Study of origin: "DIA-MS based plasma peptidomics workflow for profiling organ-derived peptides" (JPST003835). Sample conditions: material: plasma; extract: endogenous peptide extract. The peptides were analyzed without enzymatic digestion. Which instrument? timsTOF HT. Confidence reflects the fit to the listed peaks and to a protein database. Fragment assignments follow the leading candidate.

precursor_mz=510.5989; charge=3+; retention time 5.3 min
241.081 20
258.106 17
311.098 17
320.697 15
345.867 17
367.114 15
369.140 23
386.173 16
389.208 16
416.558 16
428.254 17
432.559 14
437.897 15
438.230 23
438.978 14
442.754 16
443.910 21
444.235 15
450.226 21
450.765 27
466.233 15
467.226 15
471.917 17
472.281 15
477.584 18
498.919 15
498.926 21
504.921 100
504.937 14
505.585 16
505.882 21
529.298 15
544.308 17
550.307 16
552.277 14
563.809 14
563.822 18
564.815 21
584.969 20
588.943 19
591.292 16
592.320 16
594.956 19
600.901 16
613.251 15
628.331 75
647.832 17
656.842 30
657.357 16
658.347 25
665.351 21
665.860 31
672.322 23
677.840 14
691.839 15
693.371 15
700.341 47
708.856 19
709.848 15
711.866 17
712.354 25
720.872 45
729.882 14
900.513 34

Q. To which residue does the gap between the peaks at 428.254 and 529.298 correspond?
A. The match is threonine (T): gap 101.044, residue mass 101.048.

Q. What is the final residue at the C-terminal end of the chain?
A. Alanine (A).

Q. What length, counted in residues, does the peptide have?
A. 14 residues long.

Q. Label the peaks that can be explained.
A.
y13²⁺	708.856
b4	428.254
b5	529.298
b8	900.513
b8²⁺	450.765
b10²⁺	563.809
b11²⁺	628.331
b12²⁺	656.842
b13²⁺	720.872
y3-NH3	258.106
y4-H2O	386.173
y6-NH3	613.251
y13-NH3²⁺	700.341
b12-H2O²⁺	647.832
b13-H2O²⁺	711.866
b13-NH3²⁺	712.354
precursor-NH3³⁺	504.921

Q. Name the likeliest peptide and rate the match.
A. LGKETKKDPEEGQA
Assignment confidence: 0.99
Runners-up: -

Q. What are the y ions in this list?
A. y13.